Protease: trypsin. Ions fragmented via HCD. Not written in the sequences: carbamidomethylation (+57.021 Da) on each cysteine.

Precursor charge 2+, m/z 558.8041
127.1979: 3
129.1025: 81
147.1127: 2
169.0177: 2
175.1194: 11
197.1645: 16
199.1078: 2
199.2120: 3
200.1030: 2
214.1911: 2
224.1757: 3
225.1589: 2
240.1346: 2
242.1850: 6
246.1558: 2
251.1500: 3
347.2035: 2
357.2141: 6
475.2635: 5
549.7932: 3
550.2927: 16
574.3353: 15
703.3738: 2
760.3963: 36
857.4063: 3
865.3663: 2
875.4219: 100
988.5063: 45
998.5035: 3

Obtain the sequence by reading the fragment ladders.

The neutral mass is 1115.594 Da for the 2+ precursor at m/z 558.8041.

y series, read from the C-terminus, beginning at water plus a proton (19.018):
y1 175.1194: +156.1016 = R
y2 246.1558: +71.0364 = A
y3 347.2035: +101.0477 = T
y4 475.2635: +128.0600 = Q
y5 574.3353: +99.0718 = V
y6 703.3738: +129.0385 = E
y7 760.3963: +57.0225 = G
y8 875.4219: +115.0256 = D
y9 988.5063: +113.0844 = L/I
Between the last y ion and the whole peptide (MH+): 128.09 = K

b ladder (N-terminus first), start = proton (1.007):
b2 242.1850: +241.1777 = a gap consistent with K + L/I
b3 357.2141: +115.0291 = D

Assigned peptide KIDGEVQTAR, theoretical mass 1115.593 Da. The ladders do not distinguish L from I.

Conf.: 0.99
Identified fragments: 175.1194 y1; 214.1911 a2; 224.1757 b2-H2O; 225.1589 b2-NH3; 242.1850 b2; 246.1558 y2; 347.2035 y3; 357.2141 b3; 475.2635 y4; 549.7932 p-H2O++; 550.2927 p-NH3++; 574.3353 y5; 703.3738 y6; 760.3963 y7; 857.4063 y8-H2O; 875.4219 y8; 988.5063 y9